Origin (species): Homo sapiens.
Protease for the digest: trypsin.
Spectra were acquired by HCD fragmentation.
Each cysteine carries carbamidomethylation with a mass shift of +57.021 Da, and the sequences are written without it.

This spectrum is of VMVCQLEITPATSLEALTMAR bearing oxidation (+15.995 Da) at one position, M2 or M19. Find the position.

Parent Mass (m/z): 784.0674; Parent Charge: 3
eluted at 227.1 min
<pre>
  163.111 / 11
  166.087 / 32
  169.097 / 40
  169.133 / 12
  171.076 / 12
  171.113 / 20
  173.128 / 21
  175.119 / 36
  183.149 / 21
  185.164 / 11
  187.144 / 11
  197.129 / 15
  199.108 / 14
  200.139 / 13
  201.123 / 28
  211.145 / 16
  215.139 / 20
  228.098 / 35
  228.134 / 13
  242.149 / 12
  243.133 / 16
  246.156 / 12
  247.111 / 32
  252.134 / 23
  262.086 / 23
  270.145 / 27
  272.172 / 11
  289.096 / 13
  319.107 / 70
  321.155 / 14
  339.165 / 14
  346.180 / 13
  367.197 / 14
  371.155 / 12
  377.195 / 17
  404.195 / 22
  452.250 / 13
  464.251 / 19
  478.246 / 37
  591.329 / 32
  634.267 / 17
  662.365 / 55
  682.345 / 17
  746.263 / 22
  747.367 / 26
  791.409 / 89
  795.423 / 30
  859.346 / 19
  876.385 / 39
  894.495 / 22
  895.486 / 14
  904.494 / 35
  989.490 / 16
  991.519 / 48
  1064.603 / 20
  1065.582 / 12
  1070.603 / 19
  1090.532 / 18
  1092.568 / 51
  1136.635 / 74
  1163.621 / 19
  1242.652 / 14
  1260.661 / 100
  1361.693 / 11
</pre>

Site assignment: M2 (VM[Oxidation]VCQLEITPATSLEALTMAR). Ion(s) y6 at 662.365, y7 at 791.409 and y12 at 1260.661: match for M2, no match for M19.

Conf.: 99%
Ions assigned: 169.097 [internal PA], 171.113 [internal TP-CO], 173.128 [internal SL-CO], 175.119 [y1], 187.144 [internal IT-CO], 197.129 [internal IT-H2O], 199.108 [internal TP], 201.123 [internal SL], 215.139 [internal IT], 242.149 [internal QL], 243.133 [internal LE], 246.156 [y2], 247.111 [b2], 252.134 [internal TPA-H2O], 270.145 [internal TPA], 289.096 [internal CQ], 346.180 [b3], 377.195 [y3], 478.246 [y4], 591.329 [y5], 634.267 [b5], 662.365 [y6], 747.367 [b6], 791.409 [y7], 876.385 [b7], 904.494 [y8], 989.490 [b8], 991.519 [y9], 1090.532 [b9], 1092.568 [y10], 1163.621 [y11], 1242.652 [y12-H2O], 1260.661 [y12], 1361.693 [y13]